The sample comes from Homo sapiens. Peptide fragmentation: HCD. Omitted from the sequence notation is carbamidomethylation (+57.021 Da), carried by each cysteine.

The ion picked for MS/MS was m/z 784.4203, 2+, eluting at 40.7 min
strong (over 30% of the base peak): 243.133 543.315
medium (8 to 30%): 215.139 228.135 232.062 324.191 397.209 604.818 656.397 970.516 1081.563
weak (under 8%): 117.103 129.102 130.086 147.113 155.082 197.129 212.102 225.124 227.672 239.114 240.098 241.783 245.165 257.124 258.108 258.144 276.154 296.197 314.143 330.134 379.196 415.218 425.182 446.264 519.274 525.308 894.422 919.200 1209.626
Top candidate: Q[Deamidated]LVQQGQELPGLEK (high, 99%)
Chemical formula: C68H114N18O24
Theoretical neutral mass: 1566.8253 Da
Explained intensity: 81%
Cleavages seen: 7 of 13
Organism: Homo sapiens
Observed mass: 1566.826 Da
Residues whose order the peaks leave open: Q1-L2, V3-Q5, G6-E8, G11-L12
Annotation: 129.102 = y1-H2O+; 130.086 = y1-NH3+; 147.113 = y1+; 155.082 = int. PG; 215.139 = a2+; 225.124 = b2-H2O+; 228.135 = int. VQ; 240.098 = int. QE-H2O; 243.133 = b2+; 257.124 = int. QQ; 258.108 = int. QE; 258.144 = y2-H2O+; 276.154 = y2+; 314.143 = int. QQG; 324.191 = b3-H2O+; 397.209 = int. ELPG; 446.264 = y4+; 525.308 = y5-H2O+; 543.315 = y5+; 604.818 = y11-H2O++; 656.397 = y6+; 894.422 = b8-H2O+; 970.516 = y9+; 1081.563 = y10-NH3+; 1209.626 = y11-NH3+